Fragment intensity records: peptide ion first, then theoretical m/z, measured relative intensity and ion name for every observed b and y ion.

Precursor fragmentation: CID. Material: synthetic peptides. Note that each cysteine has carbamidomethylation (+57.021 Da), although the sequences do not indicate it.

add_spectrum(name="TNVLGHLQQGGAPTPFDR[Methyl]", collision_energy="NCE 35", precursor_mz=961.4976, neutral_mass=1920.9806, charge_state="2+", masses=[304.162, 315.166, 428.250, 451.230, 466.235, 485.272, 530.265, 548.283, 553.291, 594.294, 622.331, 649.330, 650.836, 687.860, 719.365, 735.415, 736.386, 746.383, 747.876, 804.418, 809.920, 817.420, 853.952, 863.473, 867.434, 874.442, 910.974, 931.463, 991.532, 1048.553, 1059.522, 1105.575, 1176.612, 1187.580, 1273.665, 1300.664, 1374.712, 1437.723, 1494.745, 1607.829, 1618.834, 1733.861], heights=[2, 5, 2, 1, 1, 3, 2, 42, 2, 11, 27, 4, 1, 1, 43, 44, 12, 100, 59, 23, 1, 20, 25, 34, 1, 23, 6, 80, 35, 11, 40, 14, 77, 65, 2, 67, 26, 15, 33, 4, 2, 26], ion=["y2", "b3", "b4", "y3", "y9++", "b5", "y10++", "y4", "b11++", "y11++", "b6", "y5", "y12++", "b14++", "y13++", "b7", "b15++", "y6", "y14++", "y15++", "b16++", "y7", "y16++", "b8", "b17++", "y8", "y17++", "y9", "b9", "b10", "y10", "b11", "b12", "y11", "b13", "y12", "b14", "y13", "y14", "y15", "b16", "b17"])

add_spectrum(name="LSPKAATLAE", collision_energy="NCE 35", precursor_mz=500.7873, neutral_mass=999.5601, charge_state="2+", masses=[148.060, 201.123, 219.098, 284.676, 298.176, 332.182, 391.742, 400.729, 426.271, 427.261, 433.229, 444.245, 568.345, 669.393, 782.477, 800.451, 853.514], heights=[3, 9, 6, 2, 5, 2, 4, 100, 3, 9, 6, 2, 6, 3, 12, 33, 18], ion=["y1", "b2", "y2", "b6++", "b3", "y3", "b8++", "y8++", "b4", "b9++", "y4", "y9++", "b6", "b7", "b8", "y8", "b9"])

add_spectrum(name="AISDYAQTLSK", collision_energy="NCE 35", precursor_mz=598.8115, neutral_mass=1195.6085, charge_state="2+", masses=[185.128, 234.145, 272.160, 324.190, 347.229, 387.187, 405.721, 448.277, 506.751, 550.251, 563.293, 576.335, 621.288, 647.372, 749.346, 810.436, 850.394, 925.463, 963.478, 1012.495, 1050.510], heights=[8, 8, 8, 8, 4, 19, 4, 15, 18, 14, 14, 21, 11, 33, 26, 59, 3, 21, 11, 100, 7], ion=["b2", "y2", "b3", "y6++", "y3", "b4", "y7++", "y4", "y9++", "b5", "y10++", "y5", "b6", "y6", "b7", "y7", "b8", "y8", "b9", "y9", "b10"])

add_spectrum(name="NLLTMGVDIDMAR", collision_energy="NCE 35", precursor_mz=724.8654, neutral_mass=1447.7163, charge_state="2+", masses=[228.134, 246.156, 341.218, 360.671, 377.197, 442.266, 492.223, 504.236, 554.760, 573.307, 605.308, 611.302, 630.328, 667.844, 720.334, 729.396, 819.403, 844.423, 876.424, 957.507, 1007.465, 1072.534, 1108.513, 1203.575, 1221.597, 1274.612], heights=[7, 2, 26, 1, 15, 21, 22, 2, 3, 12, 22, 23, 8, 4, 11, 1, 24, 7, 100, 20, 55, 5, 88, 4, 32, 3], ion=["b2", "y2", "b3", "y6++", "y3", "b4", "y4", "y9++", "y10++", "b5", "y5", "y11++", "b6", "y12++", "y6", "b7", "y7", "b8", "y8", "b9", "y9", "b10", "y10", "b11", "y11", "b12"])

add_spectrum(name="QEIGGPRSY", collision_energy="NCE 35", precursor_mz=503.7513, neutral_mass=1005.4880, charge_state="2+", masses=[182.081, 258.108, 269.113, 371.193, 375.201, 522.267, 579.289, 636.310, 749.394], heights=[9, 13, 13, 13, 65, 30, 35, 100, 30], ion=["y1", "b2", "y2", "b3", "y7++", "y4", "y5", "y6", "y7"])

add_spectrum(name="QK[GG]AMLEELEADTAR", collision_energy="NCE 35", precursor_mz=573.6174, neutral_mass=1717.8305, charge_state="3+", masses=[175.119, 186.106, 246.156, 331.659, 343.686, 347.204, 371.204, 388.201, 408.208, 442.241, 452.722, 462.231, 472.729, 517.243, 529.271, 533.268, 593.792, 629.311, 639.306, 662.310, 674.824, 686.365, 737.348, 772.867, 775.394, 795.893, 815.408, 904.437, 944.451, 1033.480, 1057.535], heights=[4, 1, 7, 4, 2, 16, 4, 16, 6, 4, 7, 67, 22, 19, 100, 98, 71, 75, 3, 82, 3, 14, 14, 11, 15, 4, 10, 4, 23, 1, 4], ion=["y1", "b2++", "y2", "y6++", "b5++", "y3", "b2", "y7++", "b6++", "b3", "y8++", "y4", "b7++", "y9++", "b8++", "y5", "b9++", "b10++", "y11++", "y6", "y12++", "b5", "b12++", "b13++", "y7", "y13++", "b6", "y8", "b7", "y9", "b8"])

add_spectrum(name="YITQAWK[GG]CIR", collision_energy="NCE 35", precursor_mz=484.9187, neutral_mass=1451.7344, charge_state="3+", masses=[175.119, 277.155, 288.203, 345.689, 438.729, 448.234, 474.248, 538.277, 577.298, 588.801, 645.343, 690.372, 876.451, 947.488], heights=[1, 7, 1, 5, 4, 8, 4, 2, 1, 100, 4, 3, 1, 2], ion=["y1", "b2", "y2", "y4++", "y5++", "y3", "y6++", "y7++", "b5", "y8++", "y9++", "y4", "y5", "y6"])

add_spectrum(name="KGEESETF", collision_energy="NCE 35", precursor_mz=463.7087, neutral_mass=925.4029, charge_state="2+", masses=[166.086, 267.134, 315.166, 381.169, 396.177, 444.209, 483.209, 531.241, 612.251, 660.284, 761.331], heights=[43, 28, 1, 7, 2, 8, 5, 4, 2, 35, 100], ion=["y1", "y2", "b3", "b7++", "y3", "b4", "y4", "b5", "y5", "b6", "b7"])

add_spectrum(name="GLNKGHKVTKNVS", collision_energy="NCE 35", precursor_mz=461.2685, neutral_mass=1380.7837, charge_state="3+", masses=[171.113, 205.118, 274.656, 285.156, 304.169, 324.190, 368.217, 388.237, 413.251, 417.751, 447.256, 468.275, 485.277, 532.322, 548.304, 549.325, 589.344, 606.346, 607.331, 638.878, 647.372, 662.888, 735.426, 775.467], heights=[9, 4, 2, 2, 7, 4, 100, 41, 20, 83, 13, 7, 20, 28, 41, 30, 33, 98, 43, 43, 50, 2, 2, 7], ion=["b2", "y2", "y5++", "b3", "b6++", "y6++", "b7++", "y7++", "b4", "b8++", "y4", "b9++", "y9++", "b10++", "y5", "y10++", "b11++", "y11++", "b6", "b12++", "y6", "y12++", "b7", "y7"])